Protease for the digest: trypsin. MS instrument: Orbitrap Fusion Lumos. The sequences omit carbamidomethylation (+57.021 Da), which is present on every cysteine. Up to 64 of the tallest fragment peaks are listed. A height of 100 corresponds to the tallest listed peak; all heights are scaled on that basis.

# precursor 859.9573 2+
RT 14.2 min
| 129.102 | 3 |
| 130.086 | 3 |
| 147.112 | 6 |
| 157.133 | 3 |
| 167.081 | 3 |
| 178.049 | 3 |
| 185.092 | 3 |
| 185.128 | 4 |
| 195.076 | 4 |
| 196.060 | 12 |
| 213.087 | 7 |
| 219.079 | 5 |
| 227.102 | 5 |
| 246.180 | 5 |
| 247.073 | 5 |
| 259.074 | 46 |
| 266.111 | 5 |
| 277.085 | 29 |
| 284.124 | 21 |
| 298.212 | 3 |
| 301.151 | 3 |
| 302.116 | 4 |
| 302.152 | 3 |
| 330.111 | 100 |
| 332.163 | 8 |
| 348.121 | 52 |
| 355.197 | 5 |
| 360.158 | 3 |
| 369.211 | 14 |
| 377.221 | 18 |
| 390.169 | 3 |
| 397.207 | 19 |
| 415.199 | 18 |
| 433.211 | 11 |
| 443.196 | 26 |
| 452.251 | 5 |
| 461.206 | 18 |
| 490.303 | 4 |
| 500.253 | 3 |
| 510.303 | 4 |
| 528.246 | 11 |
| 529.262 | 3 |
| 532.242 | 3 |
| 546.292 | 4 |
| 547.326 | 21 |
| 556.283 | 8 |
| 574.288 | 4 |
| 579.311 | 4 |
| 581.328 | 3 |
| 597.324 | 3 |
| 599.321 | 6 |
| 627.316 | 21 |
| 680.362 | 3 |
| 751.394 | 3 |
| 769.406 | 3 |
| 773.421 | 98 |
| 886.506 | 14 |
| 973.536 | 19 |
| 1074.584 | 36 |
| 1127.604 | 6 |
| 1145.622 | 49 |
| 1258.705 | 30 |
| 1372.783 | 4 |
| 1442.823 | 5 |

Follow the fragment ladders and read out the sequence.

The precursor at m/z 859.9573, charge 2+, has a neutral mass of 1717.900 Da.

From the C-terminus, the y series, with water plus one proton (19.018) as its origin:
y1 147.112: +128.094 = K
y2 246.180: +99.068 = V
y3 377.221: +131.041 = M
y4 490.303: +113.082 = L/I
y5 547.326: +57.023 = G
y7 773.421: +226.095 = a mass that would fit E + P
y8 886.506: +113.085 = L/I
y9 973.536: +87.030 = S
y10 1074.584: +101.048 = T
y11 1145.622: +71.038 = A
y12 1258.705: +113.083 = L/I
y14 1442.823: +184.118 = a mass that would fit A + L/I
From the last y ion to the whole peptide (MH+): 276.08 = a mass that would fit E + M(+15.99)

b ions in order from the N-terminus, measured from a proton (1.007):
b2 277.085: +276.078 = a mass that would fit E + M(+15.99)
b3 348.121: +71.036 = A
b4 461.206: +113.085 = L/I
b5 574.288: +113.082 = L/I

That gives {276.078}ALLATSL{226.095}GLMVK; these steps do not settle the rest. L is written for L/I.

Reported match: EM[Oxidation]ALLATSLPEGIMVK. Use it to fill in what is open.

EM[Oxidation] accounts for the 276.078 gap (calc. 276.078).
PE accounts for the 226.095 gap (calc. 226.095).
Whole peptide: calculated 1717.899 Da, measured 1717.900.

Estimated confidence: high, 99%
Annotation:
147.11,y1
246.18,y2
377.22,y3
490.30,y4
547.33,y5
773.42,y7
886.51,y8
973.54,y9
1074.58,y10
1145.62,y11
1258.71,y12
1442.82,y14
277.09,b2
348.12,b3
461.21,b4
574.29,b5
129.10,y1-H2O
130.09,y1-NH3
1127.60,y11-H2O
213.09,b2-CH4SO
259.07,b2-H2O
284.12,b3-CH4SO
330.11,b3-H2O
397.21,b4-CH4SO
443.20,b4-H2O
556.28,b5-H2O
581.33,b6-CH4SO
627.32,b6-H2O
769.41,b8-CH4SO
433.21,a4
546.29,a5
157.13,int. AL-CO
185.13,int. AL
219.08,int. M[Oxidation]A
227.10,int. PE
298.21,int. ALL
302.15,int. GIM
332.16,int. M[Oxidation]AL
528.25,int. PEGIM